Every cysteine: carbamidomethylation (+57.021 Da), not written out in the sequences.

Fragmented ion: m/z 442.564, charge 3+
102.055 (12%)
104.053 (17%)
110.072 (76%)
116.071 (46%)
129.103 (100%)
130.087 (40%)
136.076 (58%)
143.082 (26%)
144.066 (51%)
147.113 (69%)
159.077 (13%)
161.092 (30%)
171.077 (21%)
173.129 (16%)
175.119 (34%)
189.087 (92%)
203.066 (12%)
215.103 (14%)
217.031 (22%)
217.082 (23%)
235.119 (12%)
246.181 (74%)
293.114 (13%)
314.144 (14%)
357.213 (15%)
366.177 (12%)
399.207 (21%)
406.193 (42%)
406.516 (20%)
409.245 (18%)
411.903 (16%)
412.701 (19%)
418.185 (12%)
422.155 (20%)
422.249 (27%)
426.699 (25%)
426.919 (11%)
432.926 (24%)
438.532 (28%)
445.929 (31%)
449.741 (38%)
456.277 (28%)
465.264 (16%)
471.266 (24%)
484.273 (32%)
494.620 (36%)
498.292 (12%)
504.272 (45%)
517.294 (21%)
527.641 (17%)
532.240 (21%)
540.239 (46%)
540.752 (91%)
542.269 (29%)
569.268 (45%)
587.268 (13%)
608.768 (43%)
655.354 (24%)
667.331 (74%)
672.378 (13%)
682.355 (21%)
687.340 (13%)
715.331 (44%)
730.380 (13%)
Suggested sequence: RQNMGQHLDVK - near certain, 99%
Elemental formula: C54H92N20O17S
Theoretical neutral mass: 1324.6670 Da
Protein match: Plasma membrane calcium-transporting ATPase 4 (ATP2B4, P23634)
Protein positions: 1122-1132
Species: Homo sapiens
Measured neutral mass: 1324.670 Da
Order not shown by the fragments: R1-N3, M4-G5, L8-D9
Ions assigned: 104.053 [immonium M] | 110.072 [immonium H] | 129.103 [y1-18] | 130.087 [y1-17] | 147.113 [y1] | 246.181 [y2] | 366.177 [internal HLD] | 399.207 [b3] | 418.185 [b7-17^2+] | 426.699 [b7^2+] | 456.277 [y4-18] | 532.240 [b9-17^2+] | 540.752 [b9^2+] | 587.268 [b5] | 687.340 [a6] | 715.331 [b6]

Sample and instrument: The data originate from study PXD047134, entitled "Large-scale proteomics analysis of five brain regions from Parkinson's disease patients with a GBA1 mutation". The sample was sourced from Homo sapiens. The sample: material: brain tissue; clinical group: idiopathic Parkinson's disease. The proteins underwent trypsin digestion. MS/MS on Q Exactive HF, fragmentation by HCD.